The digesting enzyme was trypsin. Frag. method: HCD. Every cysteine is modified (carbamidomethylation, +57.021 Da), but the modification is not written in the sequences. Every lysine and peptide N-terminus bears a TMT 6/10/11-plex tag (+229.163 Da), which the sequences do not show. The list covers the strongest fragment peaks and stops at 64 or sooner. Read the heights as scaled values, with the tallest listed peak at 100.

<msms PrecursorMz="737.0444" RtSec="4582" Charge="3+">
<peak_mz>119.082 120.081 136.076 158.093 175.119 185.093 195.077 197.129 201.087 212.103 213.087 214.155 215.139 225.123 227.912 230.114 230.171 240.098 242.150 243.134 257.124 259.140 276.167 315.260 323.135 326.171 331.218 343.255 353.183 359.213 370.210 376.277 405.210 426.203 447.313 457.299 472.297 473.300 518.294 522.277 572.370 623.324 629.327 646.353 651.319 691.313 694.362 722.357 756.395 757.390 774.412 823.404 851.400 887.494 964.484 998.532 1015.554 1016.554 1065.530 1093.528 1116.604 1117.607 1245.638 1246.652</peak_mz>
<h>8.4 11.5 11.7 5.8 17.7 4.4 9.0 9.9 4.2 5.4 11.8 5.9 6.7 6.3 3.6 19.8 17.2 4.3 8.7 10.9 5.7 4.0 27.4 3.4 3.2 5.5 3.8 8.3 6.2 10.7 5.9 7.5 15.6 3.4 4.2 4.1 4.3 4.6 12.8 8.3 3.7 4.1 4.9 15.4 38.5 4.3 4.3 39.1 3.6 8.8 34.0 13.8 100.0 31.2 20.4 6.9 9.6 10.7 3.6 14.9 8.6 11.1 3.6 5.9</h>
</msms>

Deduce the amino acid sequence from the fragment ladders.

The precursor at m/z 737.0444, charge 3+, has a neutral mass of 2208.111 Da.

y ions in order from the C-terminus, measured from water plus a proton (19.018):
y1 175.119: +156.101 = R
y2 276.167: +101.048 = T
y3 405.210: +129.043 = E
y4 518.294: +113.084 = L/I
y5 646.353: +128.059 = Q
y6 774.412: +128.059 = Q
y7 887.494: +113.082 = L/I
y8 1015.554: +128.060 = Q
y9 1116.604: +101.050 = T
y10 1245.638: +129.034 = E
Gap from the last y ion to MH+: 963.48 = a stretch that the mass alone does not identify

b ladder, read from the N-terminal end, beginning with a proton (1.007):
b1 359.213: +358.206 = E with the terminal +229.16
b2 522.277: +163.064 = Y
b3 651.319: +129.042 = E
b4 722.357: +71.038 = A
b5 851.400: +129.043 = E
b6 964.484: +113.084 = L/I
b7 1093.528: +129.044 = E

The match is EYEAELETQLQQIETR (calculated mass 2208.111 Da). Note that the steps do not separate L from I.

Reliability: very high, 99%
What each peak is: 136.076 = imm. Y | 158.093 = y1-NH3 | 175.119 = y1 | 201.087 = EA internal | 212.103 = TQ-H2O internal | 214.155 = QL-CO internal | 215.139 = EL-CO internal | 225.123 = EL-H2O internal | 230.114 = TQ internal | 230.171 = cleaved tag | 242.150 = QL internal | 243.134 = EL internal | 257.124 = QQ internal | 259.140 = y2-NH3 | 276.167 = y2 | 331.218 = a1 | 359.213 = b1 | 370.210 = QLQ internal | 405.210 = y3 | 518.294 = y4 | 522.277 = b2 | 623.324 = y10 2+ | 629.327 = y5-NH3 | 646.353 = y5 | 651.319 = b3 | 694.362 = a4 | 722.357 = b4 | 756.395 = y6-H2O | 757.390 = y6-NH3 | 774.412 = y6 | 823.404 = a5 | 851.400 = b5 | 887.494 = y7 | 964.484 = b6 | 998.532 = y8-NH3 | 1015.554 = y8 | 1016.554 = y8 13C | 1065.530 = a7 | 1093.528 = b7 | 1116.604 = y9 | 1117.607 = y9 13C | 1245.638 = y10